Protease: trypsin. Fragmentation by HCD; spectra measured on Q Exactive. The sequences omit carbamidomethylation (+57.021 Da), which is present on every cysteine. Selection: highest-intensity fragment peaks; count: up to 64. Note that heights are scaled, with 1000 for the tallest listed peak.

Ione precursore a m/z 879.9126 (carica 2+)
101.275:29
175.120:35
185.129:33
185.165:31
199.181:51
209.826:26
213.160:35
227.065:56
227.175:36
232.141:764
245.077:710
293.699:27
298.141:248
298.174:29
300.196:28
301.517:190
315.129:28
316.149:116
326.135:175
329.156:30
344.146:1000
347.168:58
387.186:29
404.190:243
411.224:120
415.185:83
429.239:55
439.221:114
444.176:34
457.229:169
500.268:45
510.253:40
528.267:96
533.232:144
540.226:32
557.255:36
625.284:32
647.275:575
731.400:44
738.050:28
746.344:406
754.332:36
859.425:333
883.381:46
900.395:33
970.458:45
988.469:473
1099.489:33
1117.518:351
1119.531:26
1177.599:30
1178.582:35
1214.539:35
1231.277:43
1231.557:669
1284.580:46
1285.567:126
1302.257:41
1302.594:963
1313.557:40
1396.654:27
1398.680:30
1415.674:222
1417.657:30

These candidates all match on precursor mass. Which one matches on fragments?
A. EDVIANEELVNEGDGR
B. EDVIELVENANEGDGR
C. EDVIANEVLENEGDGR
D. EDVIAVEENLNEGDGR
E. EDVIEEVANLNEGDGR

A; EDVIANEELVNEGDGR. Matched b and y ions per candidate: 18 for A, 11 for B, 15 for C, 13 for D and 11 for E.

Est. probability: 99%
Annotated peaks: 175.12 is y(1), 232.14 is y(2), 347.17 is y(3), 404.19 is y(4), 533.23 is y(5), 647.28 is y(6), 746.34 is y(7), 859.43 is y(8), 988.47 is y(9), 1117.52 is y(10), 1231.56 is y(11), 1302.59 is y(12), 1415.67 is y(13), 245.08 is b(2), 344.15 is b(3), 457.23 is b(4), 528.27 is b(5), 900.40 is b(8), 329.16 is y(3)-18, 970.46 is y(9)-18, 1214.54 is y(11)-17, 1284.58 is y(12)-18, 1285.57 is y(12)-17, 227.07 is b(2)-18, 326.14 is b(3)-18, 439.22 is b(4)-18, 510.25 is b(5)-18, 625.28 is b(6)-17, 754.33 is b(7)-17, 316.15 is a(3), 185.13 is int. IA, 185.17 is int. VI-28, 213.16 is int. VI, 315.13 is int. ANE, 444.18 is int. ANEE